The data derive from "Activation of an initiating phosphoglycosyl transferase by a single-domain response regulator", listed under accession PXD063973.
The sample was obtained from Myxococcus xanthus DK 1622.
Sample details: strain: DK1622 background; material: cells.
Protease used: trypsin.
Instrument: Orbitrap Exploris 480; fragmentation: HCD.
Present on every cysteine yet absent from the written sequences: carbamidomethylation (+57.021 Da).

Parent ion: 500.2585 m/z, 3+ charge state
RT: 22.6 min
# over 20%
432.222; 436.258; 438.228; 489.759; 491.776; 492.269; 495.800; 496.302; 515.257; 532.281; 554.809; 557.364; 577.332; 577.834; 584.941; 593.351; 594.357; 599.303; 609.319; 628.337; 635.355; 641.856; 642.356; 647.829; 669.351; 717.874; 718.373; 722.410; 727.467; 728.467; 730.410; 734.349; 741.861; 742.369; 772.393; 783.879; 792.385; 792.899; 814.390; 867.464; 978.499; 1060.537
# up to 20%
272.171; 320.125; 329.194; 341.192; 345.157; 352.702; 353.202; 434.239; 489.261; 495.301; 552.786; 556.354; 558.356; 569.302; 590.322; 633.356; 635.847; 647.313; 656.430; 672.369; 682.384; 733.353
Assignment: GDFAIQGQLDLHGK - probable, 90%
Error: -2.6 ppm | Matched intensity: 16% | Cleavages seen: 6 of 13 | From protein: Smr domain protein (MXAN_3030, Q1D7Y4) | Species: Myxococcus xanthus | Observed mass: 1497.754 Da | Stretches of unproven order: G1-F3, I5-Q6, G7-Q8, D10-L11, H12-K14
Labelled peaks:
341.192,y3 +HGK
569.302,y5 +DL
682.384,y6 +L
867.464,y8 +GQ
434.239,y8++
554.809,y10++ +IQ
590.322,y11++ +A
320.125,b3 +GDF
978.499,y9-NH3
489.261,y9-H2O++
489.759,y9-NH3++